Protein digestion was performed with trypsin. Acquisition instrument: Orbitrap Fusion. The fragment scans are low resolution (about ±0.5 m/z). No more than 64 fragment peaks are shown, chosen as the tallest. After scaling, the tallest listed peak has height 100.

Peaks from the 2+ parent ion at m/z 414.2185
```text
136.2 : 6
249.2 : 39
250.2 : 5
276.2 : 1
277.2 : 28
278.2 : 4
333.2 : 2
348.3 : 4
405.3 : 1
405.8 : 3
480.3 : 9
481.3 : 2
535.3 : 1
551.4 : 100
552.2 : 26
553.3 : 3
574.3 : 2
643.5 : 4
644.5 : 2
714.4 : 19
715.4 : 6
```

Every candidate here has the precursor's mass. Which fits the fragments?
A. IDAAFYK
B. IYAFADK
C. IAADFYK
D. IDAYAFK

IYAFADK, labeled B. Counting the matched b and y ions gives 1 for A, 7 for B, 2 for C and 1 for D.

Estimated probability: 0.99
Fragment ions: 333.2 y3, 480.3 y4, 551.4 y5, 714.4 y6, 277.2 b2, 348.3 b3, 249.2 a2, 136.2 imm. Y, 481.3 y4 M+1, 552.2 y5 M+1, 715.4 y6 M+1